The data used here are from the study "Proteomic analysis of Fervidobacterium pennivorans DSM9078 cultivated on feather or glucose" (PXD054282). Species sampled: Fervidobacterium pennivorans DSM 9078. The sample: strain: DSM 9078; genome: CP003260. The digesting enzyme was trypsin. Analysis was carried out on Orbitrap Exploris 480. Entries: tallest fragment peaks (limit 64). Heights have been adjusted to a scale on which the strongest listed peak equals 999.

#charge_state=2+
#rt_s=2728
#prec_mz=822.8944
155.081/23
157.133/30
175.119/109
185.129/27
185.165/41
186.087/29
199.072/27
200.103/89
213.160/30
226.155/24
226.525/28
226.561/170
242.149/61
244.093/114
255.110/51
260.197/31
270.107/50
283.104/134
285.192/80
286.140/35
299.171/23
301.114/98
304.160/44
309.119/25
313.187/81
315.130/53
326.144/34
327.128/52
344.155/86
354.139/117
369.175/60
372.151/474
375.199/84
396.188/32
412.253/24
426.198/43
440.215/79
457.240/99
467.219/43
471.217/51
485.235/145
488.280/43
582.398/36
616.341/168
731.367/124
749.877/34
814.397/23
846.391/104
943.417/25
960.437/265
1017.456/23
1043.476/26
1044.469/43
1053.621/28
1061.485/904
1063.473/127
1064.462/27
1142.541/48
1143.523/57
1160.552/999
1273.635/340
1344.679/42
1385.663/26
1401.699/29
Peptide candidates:
1) GDAGAIVTNDDQLAER	very strong
PTMs: none; Chemical formula: C66H109N21O28; Precursor mass error: -0.5 ppm; Intensity explained: 79%; Backbone bonds with an ion: 13 of 15; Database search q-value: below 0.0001; Source protein: PLP-dependent enzyme possibly involved in cell wall biogenesis (Ferpe_0596, H9UB33); Organism: Fervidobacterium pennivorans; Stretches of unproven order: G1-A3
Fragment annotation:
mz,ion
175.12,y1
304.16,y2
375.20,y3
488.28,y4
616.34,y5
731.37,y6
846.39,y7
960.44,y8
1061.49,y9
1160.55,y10
1273.64,y11
1344.68,y12
1401.70,y13
244.09,b3
301.11,b4
372.15,b5
485.24,b6
943.42,y8-NH3
1043.48,y9-H2O
1142.54,y10-H2O
1143.52,y10-NH3
283.10,b4-H2O
354.14,b5-H2O
467.22,b6-H2O
344.16,a5
457.24,a6
157.13,internal AI-CO
185.13,internal AI
185.17,internal IV-CO
200.10,internal AGA
213.16,internal IV
242.15,internal QL
313.19,internal QLA
315.13,internal DAGA